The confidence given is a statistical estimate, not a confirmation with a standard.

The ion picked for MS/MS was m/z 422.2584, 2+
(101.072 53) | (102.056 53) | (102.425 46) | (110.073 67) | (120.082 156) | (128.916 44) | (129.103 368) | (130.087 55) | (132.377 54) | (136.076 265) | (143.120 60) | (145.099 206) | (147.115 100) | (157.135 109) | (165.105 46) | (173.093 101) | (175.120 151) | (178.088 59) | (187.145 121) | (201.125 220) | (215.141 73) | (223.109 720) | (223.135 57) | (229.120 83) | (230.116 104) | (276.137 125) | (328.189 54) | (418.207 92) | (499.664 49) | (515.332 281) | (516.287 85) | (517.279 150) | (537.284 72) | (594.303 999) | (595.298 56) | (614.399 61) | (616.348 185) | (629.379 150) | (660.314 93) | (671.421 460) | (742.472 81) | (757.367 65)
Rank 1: TAGVIINR [0.95]
Mods: none; Calculated monoisotopic mass: 842.4974 Da; Precursor mass error: +5.7 ppm; Cleavages seen: 5 of 7; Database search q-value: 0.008; From protein: Glutamyl-tRNA reductase (hemA, A0A4P6HLU0); Location: 134-141
Fragment matches:
175.120,y1
515.332,y4
614.399,y5
671.421,y6
742.472,y7
173.093,b2
230.116,b3
145.099,a2

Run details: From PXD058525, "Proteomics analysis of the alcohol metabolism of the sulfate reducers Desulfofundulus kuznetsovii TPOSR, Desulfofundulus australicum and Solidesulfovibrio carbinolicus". Recorded for this sample: material: cells; genotype: wild type; treatment: electron donor: ethanol; dose: 20 mM; medium: sulfate basal medium with cobalt and vitamin B12; time: mid-exponential phase. The protein sample was treated with trypsin for digestion. Spectra were acquired by HCD fragmentation; the instrument was Orbitrap Exploris 480.